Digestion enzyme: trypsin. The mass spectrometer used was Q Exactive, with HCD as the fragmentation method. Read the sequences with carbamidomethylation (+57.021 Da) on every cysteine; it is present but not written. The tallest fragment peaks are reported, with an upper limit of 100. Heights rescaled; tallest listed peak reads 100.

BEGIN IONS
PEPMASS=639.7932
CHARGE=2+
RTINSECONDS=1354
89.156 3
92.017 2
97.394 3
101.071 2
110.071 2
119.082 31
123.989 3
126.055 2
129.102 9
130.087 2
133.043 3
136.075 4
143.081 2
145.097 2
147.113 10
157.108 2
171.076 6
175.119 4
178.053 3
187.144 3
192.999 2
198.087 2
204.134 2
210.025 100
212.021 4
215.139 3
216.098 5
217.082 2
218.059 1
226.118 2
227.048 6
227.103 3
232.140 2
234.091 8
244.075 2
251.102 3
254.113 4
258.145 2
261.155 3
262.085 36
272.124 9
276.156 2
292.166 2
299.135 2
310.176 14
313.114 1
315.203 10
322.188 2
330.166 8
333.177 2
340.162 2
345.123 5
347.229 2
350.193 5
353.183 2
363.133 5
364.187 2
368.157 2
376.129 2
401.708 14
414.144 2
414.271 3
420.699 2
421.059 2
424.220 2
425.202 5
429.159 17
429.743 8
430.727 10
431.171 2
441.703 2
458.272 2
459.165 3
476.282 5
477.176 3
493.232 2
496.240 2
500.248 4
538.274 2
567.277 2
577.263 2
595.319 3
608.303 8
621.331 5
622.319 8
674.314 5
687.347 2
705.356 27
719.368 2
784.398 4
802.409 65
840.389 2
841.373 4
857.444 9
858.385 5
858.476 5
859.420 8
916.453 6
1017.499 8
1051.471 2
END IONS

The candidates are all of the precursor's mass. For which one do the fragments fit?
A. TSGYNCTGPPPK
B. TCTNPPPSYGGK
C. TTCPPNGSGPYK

Option B, TCTNPPPSYGGK. Looking at matched b and y ions, we get 1 for A, 14 for B and 5 for C.

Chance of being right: 99%
Matched peaks: y1-H2O (129.10), y1-NH3 (130.09), C(cam) immonium (133.04), Y immonium (136.08), y1 (147.11), y2 (204.13), a2 (234.09), b2-H2O (244.08), y3 (261.16), b2 (262.09), PPP internal (292.17), b3-H2O (345.12), y7++ (353.18), b3 (363.13), CTN internal (376.13), y8++ (401.71), y4 (424.22), b4-H2O (459.17), b4 (477.18), y10-H2O++ (500.25), y6 (608.30), y7-H2O (687.35), y7 (705.36), y8-H2O (784.40), y8 (802.41), y9 (916.45), y10 (1017.50)